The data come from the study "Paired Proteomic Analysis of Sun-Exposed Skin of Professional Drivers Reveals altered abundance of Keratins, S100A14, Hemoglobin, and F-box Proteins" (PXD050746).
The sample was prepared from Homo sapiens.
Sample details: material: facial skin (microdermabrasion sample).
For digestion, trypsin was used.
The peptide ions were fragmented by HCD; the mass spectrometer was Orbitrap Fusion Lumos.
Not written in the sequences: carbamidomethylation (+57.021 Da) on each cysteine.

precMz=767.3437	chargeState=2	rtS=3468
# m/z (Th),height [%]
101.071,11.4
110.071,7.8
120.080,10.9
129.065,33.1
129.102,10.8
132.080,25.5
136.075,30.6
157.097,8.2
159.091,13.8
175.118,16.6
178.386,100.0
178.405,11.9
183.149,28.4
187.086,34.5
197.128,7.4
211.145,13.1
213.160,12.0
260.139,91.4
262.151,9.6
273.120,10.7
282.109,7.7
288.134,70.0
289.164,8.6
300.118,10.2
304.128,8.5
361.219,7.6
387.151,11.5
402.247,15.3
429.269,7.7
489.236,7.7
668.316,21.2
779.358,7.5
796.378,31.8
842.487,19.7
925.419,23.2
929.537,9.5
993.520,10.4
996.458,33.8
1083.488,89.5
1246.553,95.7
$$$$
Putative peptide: TWYSAEQFCVSR 99%
Formula: C68H96N18O21S
Calculated monoisotopic mass: 1532.6718 Da
Precursor error: +0.7 ppm
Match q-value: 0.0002
Measured neutral mass: 1532.673 Da
Peaks accounted for: 101.071 -> immonium Q, 120.080 -> immonium F, 136.075 -> immonium Y, 159.091 -> immonium W, 175.118 -> y1, 260.139 -> a2, 262.151 -> y2, 288.134 -> b2, 361.219 -> y3, 668.316 -> y5, 796.378 -> y6, 925.419 -> y7, 996.458 -> y8, 1083.488 -> y9, 1246.553 -> y10